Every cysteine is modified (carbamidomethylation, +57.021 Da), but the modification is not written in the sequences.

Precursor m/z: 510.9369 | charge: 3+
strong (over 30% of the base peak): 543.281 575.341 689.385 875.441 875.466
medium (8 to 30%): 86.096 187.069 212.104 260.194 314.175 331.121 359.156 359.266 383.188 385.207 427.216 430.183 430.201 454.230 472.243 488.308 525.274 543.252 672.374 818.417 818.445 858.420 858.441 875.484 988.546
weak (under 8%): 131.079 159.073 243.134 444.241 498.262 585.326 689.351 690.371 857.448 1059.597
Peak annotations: 86.096: immonium L/I, 131.079: a2, 212.104: b3-H2O, 243.134: EL internal, 260.194: y2, 359.156: b4, 359.266: y3, 385.207: AELA internal, 454.230: b5-H2O, 472.243: b5, 488.308: y4, 525.274: b6-H2O, 543.281: b6, 575.341: y5, 689.385: y6, 818.417: y7, 857.448: y8-H2O, 858.420: y8-NH3, 875.441: y8, 988.546: y9
Potential peptides:
- ASAELALGENSEVLK (confidence 99%)
Formula: C65H111N17O25
Mass error: -3.2 ppm
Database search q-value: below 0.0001
Protein match: Aspartate aminotransferase, mitochondrial (GOT2, P00505)
Residues: 108-122
Species: Homo sapiens
Measured neutral mass: 1529.789 Da
Order not fixed by the main ion series: A1-E4, L14-K15

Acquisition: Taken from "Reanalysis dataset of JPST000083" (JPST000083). Sample: Homo sapiens. The sample: strain: 414C2 induced pluripotent stem cell line; material: cells. The protease here was trypsin. Acquisition instrument: TripleTOF 5600.